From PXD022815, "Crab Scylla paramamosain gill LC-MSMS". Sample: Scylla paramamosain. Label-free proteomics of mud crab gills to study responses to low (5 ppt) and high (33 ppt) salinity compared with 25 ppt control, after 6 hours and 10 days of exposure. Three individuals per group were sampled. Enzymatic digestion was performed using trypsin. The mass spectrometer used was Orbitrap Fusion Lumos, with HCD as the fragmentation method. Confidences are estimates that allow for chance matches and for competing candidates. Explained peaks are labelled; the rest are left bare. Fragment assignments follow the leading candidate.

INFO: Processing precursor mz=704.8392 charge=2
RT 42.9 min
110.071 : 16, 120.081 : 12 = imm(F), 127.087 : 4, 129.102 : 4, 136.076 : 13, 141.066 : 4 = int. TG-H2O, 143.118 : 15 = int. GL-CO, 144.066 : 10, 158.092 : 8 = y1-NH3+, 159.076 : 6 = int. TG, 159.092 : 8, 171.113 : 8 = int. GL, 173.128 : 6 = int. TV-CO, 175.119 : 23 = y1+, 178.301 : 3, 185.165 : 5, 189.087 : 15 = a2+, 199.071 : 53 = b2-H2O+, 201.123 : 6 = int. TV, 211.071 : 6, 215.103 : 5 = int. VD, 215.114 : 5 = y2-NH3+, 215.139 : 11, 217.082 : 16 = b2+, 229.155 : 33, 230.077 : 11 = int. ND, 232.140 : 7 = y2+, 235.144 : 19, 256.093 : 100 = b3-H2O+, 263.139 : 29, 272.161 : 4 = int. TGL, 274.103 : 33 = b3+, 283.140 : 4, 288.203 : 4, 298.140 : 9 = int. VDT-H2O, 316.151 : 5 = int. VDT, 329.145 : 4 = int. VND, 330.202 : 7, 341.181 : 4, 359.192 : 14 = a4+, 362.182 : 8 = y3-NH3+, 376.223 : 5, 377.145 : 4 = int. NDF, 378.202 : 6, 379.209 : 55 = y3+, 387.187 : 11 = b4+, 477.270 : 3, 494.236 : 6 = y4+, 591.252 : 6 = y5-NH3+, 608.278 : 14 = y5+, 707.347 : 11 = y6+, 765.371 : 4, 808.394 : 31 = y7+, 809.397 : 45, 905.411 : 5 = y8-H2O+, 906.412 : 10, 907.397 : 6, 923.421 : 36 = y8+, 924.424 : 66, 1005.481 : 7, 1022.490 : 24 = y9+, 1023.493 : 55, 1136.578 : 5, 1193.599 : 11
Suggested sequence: DTGLVDTVNDFGR
ID confidence: 99%
Mods: none
Mass error: +0.6 ppm
Share of listed intensity explained: 59%
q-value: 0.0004
Protein match: Hemocytin (O3P69_017069, A0AAW0TU39)
Location: 4521-4533
Precursor neutral mass: 1407.664 Da